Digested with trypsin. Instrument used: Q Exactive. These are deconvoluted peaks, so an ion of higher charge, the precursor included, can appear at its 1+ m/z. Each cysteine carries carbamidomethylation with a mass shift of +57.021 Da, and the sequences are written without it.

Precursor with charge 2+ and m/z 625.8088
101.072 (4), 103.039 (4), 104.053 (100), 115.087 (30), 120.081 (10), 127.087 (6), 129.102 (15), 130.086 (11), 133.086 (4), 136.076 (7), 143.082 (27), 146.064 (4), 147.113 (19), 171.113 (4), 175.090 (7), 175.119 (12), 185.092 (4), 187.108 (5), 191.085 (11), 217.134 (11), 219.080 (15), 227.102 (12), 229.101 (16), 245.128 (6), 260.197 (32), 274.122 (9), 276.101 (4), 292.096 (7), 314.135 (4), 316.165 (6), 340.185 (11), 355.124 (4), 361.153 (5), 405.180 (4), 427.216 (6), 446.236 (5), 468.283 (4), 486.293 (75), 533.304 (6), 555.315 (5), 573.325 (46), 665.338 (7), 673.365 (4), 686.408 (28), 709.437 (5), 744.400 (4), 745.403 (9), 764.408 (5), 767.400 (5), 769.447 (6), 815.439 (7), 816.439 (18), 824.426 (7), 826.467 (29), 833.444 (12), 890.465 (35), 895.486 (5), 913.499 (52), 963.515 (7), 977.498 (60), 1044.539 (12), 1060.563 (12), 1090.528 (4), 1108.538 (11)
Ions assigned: 147.113 y1, 260.197 y2, 486.293 y4, 573.325 y5, 686.408 y6, 833.444 y7, 890.465 y8, 977.498 y9, 1108.538 y10, 143.082 b2, 274.122 b3, 361.153 b4, 129.102 y1-H2O, 130.086 y1-NH3, 468.283 y4-H2O, 555.315 y5-H2O, 769.447 y7-CH4SO, 815.439 y7-H2O, 826.467 y8-CH4SO, 913.499 y9-CH4SO, 1044.539 y10-CH4SO, 1090.528 y10-H2O, 115.087 a2, 185.092 int. SP, 191.085 int. MS-CO, 219.080 int. MS, 227.102 int. PE, 276.101 int. MSG, 292.096 int. SGM(+15.99), 314.135 int. SPE, 340.185 int. PEL, 405.180 int. SGM(+15.99)L, 427.216 int. LSPE, 104.053 immonium M
First choice: AAMSGM(+15.99)LSPELK
Certainty: confident
Modifications: oxidation on M6
Calculated monoisotopic mass: 1249.6046 Da
Precursor error: -1.3 ppm
Intensity explained: 77%
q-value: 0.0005
Measured neutral mass: 1249.603 Da